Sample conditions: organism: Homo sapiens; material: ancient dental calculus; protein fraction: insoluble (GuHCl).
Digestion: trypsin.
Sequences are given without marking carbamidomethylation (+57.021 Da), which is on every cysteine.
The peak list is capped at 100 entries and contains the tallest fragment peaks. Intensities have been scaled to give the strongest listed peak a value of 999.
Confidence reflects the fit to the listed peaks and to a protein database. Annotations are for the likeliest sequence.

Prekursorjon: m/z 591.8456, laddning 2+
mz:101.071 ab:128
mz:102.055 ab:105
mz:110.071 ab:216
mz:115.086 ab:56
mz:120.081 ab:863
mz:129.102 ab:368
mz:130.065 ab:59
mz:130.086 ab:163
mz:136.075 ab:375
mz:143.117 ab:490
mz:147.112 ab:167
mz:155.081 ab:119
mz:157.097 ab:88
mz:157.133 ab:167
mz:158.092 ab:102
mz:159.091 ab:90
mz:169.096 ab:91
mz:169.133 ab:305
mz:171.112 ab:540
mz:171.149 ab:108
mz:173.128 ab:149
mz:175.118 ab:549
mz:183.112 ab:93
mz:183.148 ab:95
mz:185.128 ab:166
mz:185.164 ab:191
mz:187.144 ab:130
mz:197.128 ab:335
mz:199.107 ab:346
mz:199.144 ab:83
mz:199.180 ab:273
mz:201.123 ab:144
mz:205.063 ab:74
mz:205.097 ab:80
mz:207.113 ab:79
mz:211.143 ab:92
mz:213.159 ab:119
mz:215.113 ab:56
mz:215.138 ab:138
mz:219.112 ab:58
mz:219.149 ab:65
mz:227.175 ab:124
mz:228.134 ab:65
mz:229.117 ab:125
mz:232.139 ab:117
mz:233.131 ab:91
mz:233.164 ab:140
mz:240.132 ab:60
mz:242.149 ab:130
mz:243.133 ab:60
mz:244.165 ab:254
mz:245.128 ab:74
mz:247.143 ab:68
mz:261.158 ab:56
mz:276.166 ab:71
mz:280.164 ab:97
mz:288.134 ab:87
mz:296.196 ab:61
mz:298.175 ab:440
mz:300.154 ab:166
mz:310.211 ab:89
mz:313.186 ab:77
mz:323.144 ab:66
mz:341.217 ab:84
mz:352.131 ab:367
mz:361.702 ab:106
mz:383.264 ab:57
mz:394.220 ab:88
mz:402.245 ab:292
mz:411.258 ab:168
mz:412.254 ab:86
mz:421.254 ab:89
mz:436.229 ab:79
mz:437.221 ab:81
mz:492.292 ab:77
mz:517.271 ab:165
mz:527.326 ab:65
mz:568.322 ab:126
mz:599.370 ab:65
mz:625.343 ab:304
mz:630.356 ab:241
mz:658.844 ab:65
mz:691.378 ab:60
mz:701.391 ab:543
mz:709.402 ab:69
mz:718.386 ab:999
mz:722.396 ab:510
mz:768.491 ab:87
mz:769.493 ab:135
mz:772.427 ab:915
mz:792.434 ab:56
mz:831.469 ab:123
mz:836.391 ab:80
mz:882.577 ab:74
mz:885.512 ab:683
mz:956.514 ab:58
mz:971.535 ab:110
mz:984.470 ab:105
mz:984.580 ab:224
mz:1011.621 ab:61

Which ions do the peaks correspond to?
175.118: y1+ +R | 232.139: y2+ +G | 402.245: y4+ +GL | 517.271: y5+ +D | 630.356: y6+ +L | 701.391: y7+ +A | 772.427: y8+ +A | 885.512: y9+ +L | 984.580: y10+ +V | 199.107: b2+ +TP | 298.175: b3+ +V | 411.258: b4+ +L | 158.092: y1-NH3+ | 215.113: y2-NH3+ | 280.164: b3-H2O+ | 171.112: a2+ | 383.264: a4+ | 228.134: int GLG | 300.154: int ALD | 310.211: int PVL

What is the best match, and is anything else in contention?
TPVLAALDGLGR (99%)

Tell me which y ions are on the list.
y1, y2, y4, y5, y6, y7, y8, y9 and y10.

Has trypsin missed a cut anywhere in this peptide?
Zero.

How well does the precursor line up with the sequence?
Calculation gives m/z 591.8457, hence an error of -0.1 ppm.